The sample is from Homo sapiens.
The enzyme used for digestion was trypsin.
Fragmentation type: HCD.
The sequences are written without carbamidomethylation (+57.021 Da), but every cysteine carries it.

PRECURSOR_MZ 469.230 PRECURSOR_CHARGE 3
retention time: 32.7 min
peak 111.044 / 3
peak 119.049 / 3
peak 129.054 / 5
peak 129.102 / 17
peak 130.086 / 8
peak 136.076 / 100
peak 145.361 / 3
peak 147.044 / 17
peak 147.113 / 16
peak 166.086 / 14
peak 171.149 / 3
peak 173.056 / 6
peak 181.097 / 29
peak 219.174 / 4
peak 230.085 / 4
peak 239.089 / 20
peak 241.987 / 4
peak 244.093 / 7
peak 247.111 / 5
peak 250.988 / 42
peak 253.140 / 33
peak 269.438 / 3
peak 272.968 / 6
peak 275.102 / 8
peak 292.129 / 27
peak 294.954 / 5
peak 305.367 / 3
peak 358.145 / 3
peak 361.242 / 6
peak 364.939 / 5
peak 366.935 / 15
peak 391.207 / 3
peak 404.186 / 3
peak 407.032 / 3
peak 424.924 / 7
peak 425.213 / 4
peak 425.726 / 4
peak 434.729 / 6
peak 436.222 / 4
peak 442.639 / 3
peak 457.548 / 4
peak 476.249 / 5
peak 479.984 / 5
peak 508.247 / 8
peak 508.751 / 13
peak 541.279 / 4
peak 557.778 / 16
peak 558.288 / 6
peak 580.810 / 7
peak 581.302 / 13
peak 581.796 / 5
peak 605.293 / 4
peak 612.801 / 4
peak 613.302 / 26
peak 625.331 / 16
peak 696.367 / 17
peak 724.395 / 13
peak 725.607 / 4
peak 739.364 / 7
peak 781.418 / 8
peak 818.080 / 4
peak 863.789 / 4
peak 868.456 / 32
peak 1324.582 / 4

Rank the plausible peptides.
YQVM(+15.99)SGPHETLK
Match probability: 99%

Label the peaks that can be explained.
y1-H2O = 129.102 | y1-NH3 = 130.086 | imm Y = 136.076 | y1 = 147.113 | VM(+15.99) internal = 247.111 | b2-NH3 = 275.102 | b2 = 292.129 | y3 = 361.242 | y7^2+ = 391.207 | y8-H2O^2+ = 425.726 | y8^2+ = 434.729 | y9-CH4SO^2+ = 476.249 | y9^2+ = 508.247 | y10^2+ = 557.778 | y11-H2O^2+ = 612.801 | y11-NH3^2+ = 613.302 | y6 = 724.395 | y7 = 781.418 | y8 = 868.456

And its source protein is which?
Zinc finger protein 18 (ZNF18, P17022), residues 49 to 60.

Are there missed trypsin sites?
None present.

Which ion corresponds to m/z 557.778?
Peak m/z 557.778 -> y10^2+: the last 10 residues (VMSGPHETLK), charge 2+.

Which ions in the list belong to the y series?
y1, y3, y6, y7, y8, y9 and y10.